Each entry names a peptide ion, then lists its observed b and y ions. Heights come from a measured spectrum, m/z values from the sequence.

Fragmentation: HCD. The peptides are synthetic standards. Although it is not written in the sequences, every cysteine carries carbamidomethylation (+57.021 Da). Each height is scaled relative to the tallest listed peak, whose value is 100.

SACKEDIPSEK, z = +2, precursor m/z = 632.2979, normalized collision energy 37
147.113	21	y1
159.076	11	b2
276.155	13	y2
319.107	12	b3
363.187	19	y3
447.202	2	b4
460.240	100	y4
473.248	4	y8^2
553.263	11	y9^2
573.324	22	y5
576.245	8	b5
588.782	2	y10^2
688.351	10	y6
691.272	23	b6
804.356	13	b7
817.394	21	y7
945.489	13	y8
988.440	2	b9
1105.519	5	y9

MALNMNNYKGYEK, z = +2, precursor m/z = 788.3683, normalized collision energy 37
147.113	22	y1
203.085	100	b2
276.155	17	y2
316.169	22	b3
430.212	10	b4
439.219	8	y3
496.240	53	y4
561.252	2	b5
573.766	3	y9^2
624.335	34	y5
630.788	3	y10^2
787.398	23	y6
901.441	21	y7
1015.484	29	y8
1146.525	19	y9
1260.568	16	y10
1373.652	3	y11

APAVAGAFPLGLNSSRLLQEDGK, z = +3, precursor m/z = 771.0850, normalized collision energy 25
169.097	18	b2
204.134	9	y2
240.134	27	b3
339.203	45	b4
410.240	30	b5
467.261	7	b6
538.298	9	b7
685.367	7	b8
765.418	5	y14^2
813.944	34	y15^2
887.478	27	y16^2
922.997	14	y17^2
951.508	86	y18^2
952.525	48	b11
987.026	100	y19^2
1036.560	20	y20^2
1054.560	2	b21^2
1072.079	23	y21^2

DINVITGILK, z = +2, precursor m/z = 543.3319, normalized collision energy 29
147.113	4	y1
229.118	37	b2
260.197	10	y2
343.161	60	b3
373.281	1	y3
429.276	4	y8^2
430.302	12	y4
442.230	19	b4
531.350	34	y5
555.314	1	b5
644.434	100	y6
743.503	31	y7
857.545	100	y8

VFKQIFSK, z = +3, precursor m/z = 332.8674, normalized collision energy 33
147.113	77	y1
234.145	100	y2
247.144	4	b2
375.729	11	y6^2
381.213	84	y3
449.263	3	y7^2
494.297	28	y4
503.298	10	b4
622.356	33	y5
750.451	17	y6

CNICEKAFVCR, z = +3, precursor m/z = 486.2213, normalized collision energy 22
175.119	5	y1
217.613	3	y3^2
275.081	25	b2
291.147	9	y4^2
326.665	5	y5^2
335.150	13	y2
388.165	11	b3
390.713	9	y6^2
403.170	7	b6^2
434.218	27	y3
438.689	11	b7^2
455.234	14	y7^2
512.223	4	b8^2
535.250	82	y8^2
548.196	5	b4
581.286	35	y4
591.792	100	y9^2
648.813	35	y10^2
652.324	26	y5
677.238	7	b5
805.333	2	b6
876.370	2	b7

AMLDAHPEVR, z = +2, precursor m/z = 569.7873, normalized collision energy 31
175.119	10	y1
203.085	38	b2
274.187	32	y2
316.169	4	b3
319.174	12	y5^2
354.693	13	y6^2
403.230	2	y3
412.206	17	y7^2
431.196	8	b4
468.749	44	y8^2
500.283	100	y4
502.233	3	b5
534.269	21	y9^2
637.342	39	y5
639.292	17	b6
708.379	36	y6
823.406	55	y7
865.387	6	b8
936.490	44	y8
964.456	1	b9
1067.530	2	y9

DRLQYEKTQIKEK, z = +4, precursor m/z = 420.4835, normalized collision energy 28
147.113	17	y1
257.143	17	b4^2
272.135	50	b2
276.155	17	y2
292.183	4	y7^3
373.724	17	y6^2
385.219	67	b3
389.552	21	y9^3
404.250	33	y3
437.771	62	y7^2
502.293	62	y8^2
511.607	17	b12^3
513.278	83	b4
517.767	4	b8^2
581.796	12	b9^2
583.824	100	y9^2
645.393	4	y5
676.341	12	b5
746.441	21	y6
805.384	8	b6
874.536	4	y7

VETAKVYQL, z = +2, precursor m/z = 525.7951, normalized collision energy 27
132.102	18	y1
229.118	100	b2
260.160	8	y2
330.166	8	b3
396.219	2	b7^2
401.203	2	b4
411.740	2	y7^2
423.224	4	y3
460.248	7	b8^2
522.292	2	y4
529.298	5	b5
628.366	7	b6
650.387	7	y5
721.424	12	y6
791.430	9	b7
822.472	69	y7
919.488	10	b8
951.515	12	y8

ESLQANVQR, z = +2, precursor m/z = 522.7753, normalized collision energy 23
175.119	18	y1
217.082	11	b2
303.178	29	y2
330.166	5	b3
358.196	17	y6^2
402.246	20	y3
414.738	36	y7^2
458.225	9	b4
516.289	55	y4
529.262	5	b5
587.326	100	y5
643.305	1	b6
715.385	45	y6
742.373	2	b7
828.469	9	y7
915.501	1	y8